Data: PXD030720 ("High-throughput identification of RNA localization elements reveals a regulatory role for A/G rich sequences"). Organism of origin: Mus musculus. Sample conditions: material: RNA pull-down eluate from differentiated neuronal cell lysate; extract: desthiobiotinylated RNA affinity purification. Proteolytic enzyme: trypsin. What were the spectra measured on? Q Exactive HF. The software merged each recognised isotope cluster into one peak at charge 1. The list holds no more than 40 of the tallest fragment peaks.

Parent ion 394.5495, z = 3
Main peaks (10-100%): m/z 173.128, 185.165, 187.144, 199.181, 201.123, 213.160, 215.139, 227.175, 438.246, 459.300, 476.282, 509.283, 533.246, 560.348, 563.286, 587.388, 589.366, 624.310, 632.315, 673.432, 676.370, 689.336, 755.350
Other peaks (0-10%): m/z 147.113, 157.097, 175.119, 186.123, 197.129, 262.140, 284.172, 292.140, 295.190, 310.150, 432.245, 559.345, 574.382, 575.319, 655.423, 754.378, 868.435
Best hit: VITLMDAPGHK 99%
PTMs: none
Calculated mass: 1180.6274 Da
Error: -0.6 ppm
Explained intensity: 26%
Bonds covered: 8 of 10
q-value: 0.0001
From protein: HBS1-like protein (Hbs1l, Q69ZS7)
Taxon: Mus musculus
Measured neutral mass: 1180.627 Da
Order not fixed by the main ion series: V1-I2, P8-G9
Peak labels: 147.113 [y1]; 284.172 [y2]; 438.246 [y4]; 509.283 [y5]; 624.310 [y6]; 755.350 [y7]; 868.435 [y8]; 213.160 [b2]; 185.165 [a2]; 292.140 [internal-PGH]